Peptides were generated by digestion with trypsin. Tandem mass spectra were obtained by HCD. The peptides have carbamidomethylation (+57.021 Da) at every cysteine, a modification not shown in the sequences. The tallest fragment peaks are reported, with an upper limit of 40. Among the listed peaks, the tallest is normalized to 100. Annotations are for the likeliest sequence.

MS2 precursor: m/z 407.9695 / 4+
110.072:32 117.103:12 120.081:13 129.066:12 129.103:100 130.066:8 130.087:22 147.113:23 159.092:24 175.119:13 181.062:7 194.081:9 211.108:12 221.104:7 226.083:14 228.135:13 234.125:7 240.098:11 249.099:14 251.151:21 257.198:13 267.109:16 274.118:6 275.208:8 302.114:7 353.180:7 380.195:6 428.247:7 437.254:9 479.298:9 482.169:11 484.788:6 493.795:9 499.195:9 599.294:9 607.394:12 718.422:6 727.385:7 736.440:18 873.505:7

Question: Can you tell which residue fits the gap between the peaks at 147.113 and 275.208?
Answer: A gap of 128.095 fits lysine (K), residue mass 128.095.

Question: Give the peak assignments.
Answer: 147.113 -> y1 +K, 275.208 -> y2 +K, 607.394 -> y5 +GFK, 736.440 -> y6 +E, 873.505 -> y7 +H, 437.254 -> y7++, 493.795 -> y8++ +L, 228.135 -> b2 +VQ, 129.103 -> y1-H2O, 130.087 -> y1-NH3, 257.198 -> y2-H2O, 718.422 -> y6-H2O, 428.247 -> y7-H2O++, 484.788 -> y8-H2O++, 211.108 -> b2-NH3, 380.195 -> int. LHE, 110.072 -> immonium H, 120.081 -> immonium F, 159.092 -> immonium W

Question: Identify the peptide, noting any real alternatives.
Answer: VQNDWLHEGFKKK
Est. probability: 0.99

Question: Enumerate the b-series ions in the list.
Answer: b2.

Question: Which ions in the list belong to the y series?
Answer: y1, y2, y5, y6, y7 and y8.

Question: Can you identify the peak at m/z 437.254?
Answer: m/z 437.254 corresponds to y7++, i.e. the last 7 residues (HEGFKKK), charge 2+.

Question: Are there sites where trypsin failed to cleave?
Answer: 2: after K11 and K12.